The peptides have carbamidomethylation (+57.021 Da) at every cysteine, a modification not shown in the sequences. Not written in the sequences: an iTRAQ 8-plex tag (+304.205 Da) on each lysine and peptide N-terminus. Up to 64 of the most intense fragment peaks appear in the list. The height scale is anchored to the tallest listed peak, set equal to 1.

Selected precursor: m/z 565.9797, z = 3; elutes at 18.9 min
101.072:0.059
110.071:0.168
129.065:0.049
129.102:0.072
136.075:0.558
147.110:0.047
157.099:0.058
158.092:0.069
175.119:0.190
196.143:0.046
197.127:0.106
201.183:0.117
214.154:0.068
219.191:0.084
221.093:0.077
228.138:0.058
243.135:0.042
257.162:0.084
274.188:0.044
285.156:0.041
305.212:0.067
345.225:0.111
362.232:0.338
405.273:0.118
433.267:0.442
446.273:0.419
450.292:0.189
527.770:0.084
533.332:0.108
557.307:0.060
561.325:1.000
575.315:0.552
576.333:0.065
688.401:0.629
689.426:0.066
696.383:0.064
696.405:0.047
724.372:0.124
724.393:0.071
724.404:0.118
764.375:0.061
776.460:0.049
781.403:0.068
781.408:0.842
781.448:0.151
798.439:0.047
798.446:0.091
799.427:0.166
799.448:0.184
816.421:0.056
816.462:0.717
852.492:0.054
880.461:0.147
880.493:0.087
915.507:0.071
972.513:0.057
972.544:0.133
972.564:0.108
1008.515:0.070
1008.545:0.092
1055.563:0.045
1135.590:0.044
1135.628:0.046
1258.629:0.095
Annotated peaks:
y1 +R: 175.119
y2 +V: 274.188
y3 +A: 345.225
y4 +T: 446.273
y5 +E: 575.315
y6 +I: 688.401
y7 +Q: 816.462
y9 +GV: 972.544
y10 +Y: 1135.628
b1 +G: 362.232
b2 +A: 433.267
b3 +Q: 561.325
b4 +Y: 724.393
b5 +G: 781.408
b6 +V: 880.493
b7 +Q: 1008.545
y1-NH3: 158.092
y2-NH3: 257.162
y5-H2O: 557.307
y7-H2O: 798.446
y7-NH3: 799.427
b5-NH3: 764.375
a2: 405.273
a3: 533.332
a6: 852.492
int GV-CO: 129.102
int GV: 157.099
int YG: 221.093
int IE: 243.135
int GVQ: 285.156
Q immonium: 101.072
Y immonium: 136.075
tag ion: 305.212
Proposed peptide: GAQYGVQIETAVR
Assignment confidence: 99%
Elemental formula: C67[13C]7H122N21[15N]O23 | Calculated mass: 1694.9258 Da | Intensity explained: 74% | Measured neutral mass: 1694.917 Da

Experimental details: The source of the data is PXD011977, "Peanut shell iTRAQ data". The sample was taken from Arachis hypogaea. Sample details: run type: fraction series; material: shell; extract: high-pH reversed-phase peptide fraction; itraq channels: mixed treatment conditions. Digestion: trypsin. MS/MS acquired on TripleTOF 5600.